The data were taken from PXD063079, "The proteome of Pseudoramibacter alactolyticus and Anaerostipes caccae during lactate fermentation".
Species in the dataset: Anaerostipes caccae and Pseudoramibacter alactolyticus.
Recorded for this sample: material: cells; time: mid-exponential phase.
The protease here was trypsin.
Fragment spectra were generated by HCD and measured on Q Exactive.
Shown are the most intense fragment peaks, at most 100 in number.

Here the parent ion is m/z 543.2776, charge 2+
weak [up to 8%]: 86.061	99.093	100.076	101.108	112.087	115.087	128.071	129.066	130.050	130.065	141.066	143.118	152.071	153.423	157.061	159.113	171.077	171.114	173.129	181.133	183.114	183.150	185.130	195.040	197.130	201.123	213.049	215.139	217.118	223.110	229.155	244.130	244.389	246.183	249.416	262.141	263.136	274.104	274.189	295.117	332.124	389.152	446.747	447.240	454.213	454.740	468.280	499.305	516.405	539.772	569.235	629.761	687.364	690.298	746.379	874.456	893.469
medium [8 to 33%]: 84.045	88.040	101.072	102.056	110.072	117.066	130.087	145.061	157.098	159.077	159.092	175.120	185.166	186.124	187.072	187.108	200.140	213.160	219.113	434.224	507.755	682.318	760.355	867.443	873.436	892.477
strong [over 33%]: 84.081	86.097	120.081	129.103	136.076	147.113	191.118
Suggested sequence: AFGKLDC(cam)FK
Match confidence: firm
Not ruled out: none in contention
Mass error: +2.8 ppm
Cleavages seen: 6 of 8
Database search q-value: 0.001
Protein match: ErfK/YbiS/YcfS/YnhG (ANACAC_01150, B0MC59)
Protein positions: 131-139
Protein's organism: Anaerostipes caccae
Precursor neutral mass: 1084.541 Da
Stretches of unproven order: G3-K4, C7-F8
Peak annotations:
86.097	immonium L/I
129.103	y(1)-H2O
120.081	immonium F
84.081	immonium K-NH3
191.118	a(2)
147.113	y(1)
867.443	y(7)
130.087	y(1)-NH3
88.040	immonium D
682.318	y(5)
507.755	y(8)++
434.224	y(7)++
219.113	b(2)
569.235	y(4)
454.213	y(3)
101.108	immonium K
389.152	internal LDC(cam)
499.305	b(5)-H2O